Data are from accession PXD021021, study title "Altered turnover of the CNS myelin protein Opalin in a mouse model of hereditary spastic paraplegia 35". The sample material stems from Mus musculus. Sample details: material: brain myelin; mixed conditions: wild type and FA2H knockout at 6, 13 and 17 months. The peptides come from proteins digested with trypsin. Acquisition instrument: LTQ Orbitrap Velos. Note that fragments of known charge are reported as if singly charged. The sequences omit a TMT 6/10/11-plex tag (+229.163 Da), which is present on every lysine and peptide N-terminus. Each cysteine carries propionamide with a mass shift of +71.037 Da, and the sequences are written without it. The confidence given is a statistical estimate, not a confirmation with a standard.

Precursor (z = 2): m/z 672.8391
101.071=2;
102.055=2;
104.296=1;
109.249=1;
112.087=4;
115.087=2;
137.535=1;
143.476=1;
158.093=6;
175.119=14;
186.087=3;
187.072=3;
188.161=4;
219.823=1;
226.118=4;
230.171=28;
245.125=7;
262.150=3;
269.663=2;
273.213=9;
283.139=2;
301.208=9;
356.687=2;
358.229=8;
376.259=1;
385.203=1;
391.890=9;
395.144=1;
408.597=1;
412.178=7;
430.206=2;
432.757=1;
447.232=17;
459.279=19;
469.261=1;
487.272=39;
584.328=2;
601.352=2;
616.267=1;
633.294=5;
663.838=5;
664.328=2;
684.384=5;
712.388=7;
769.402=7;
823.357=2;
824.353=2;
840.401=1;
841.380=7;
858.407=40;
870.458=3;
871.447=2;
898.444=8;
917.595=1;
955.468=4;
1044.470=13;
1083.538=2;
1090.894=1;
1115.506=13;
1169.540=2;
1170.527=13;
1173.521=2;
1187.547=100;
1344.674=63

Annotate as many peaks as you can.
175.119 y1 +R, 262.150 y2 +S, 447.232 y4 +GQ, 633.294 y6 +GE, 858.407 y8 +PQ, 1044.470 y10 +GE, 301.208 b1 +A, 358.229 b2 +G, 487.272 b3 +E, 584.328 b4 +P, 712.388 b5 +Q, 769.402 b6 +G, 898.444 b7 +E, 955.468 b8 +G, 158.093 y1-NH3, 245.125 y2-NH3, 430.206 y4-NH3, 616.267 y6-NH3, 840.401 y8-H2O, 841.380 y8-NH3, 469.261 b3-H2O, 273.213 a1, 459.279 a3, 684.384 a5, 870.458 a7, 663.838 p-H2O++, 664.328 p-NH3++, 1344.674 p, 186.087 int(QG), 187.072 int(GE), 226.118 int(PQ), 283.139 int(PQG), 101.071 imm Q, 102.055 imm E, 112.087 imm R-NH3, 230.171 tag ion

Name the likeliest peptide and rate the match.
AGEPQGEGQSR, high, 99%

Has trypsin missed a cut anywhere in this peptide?
No.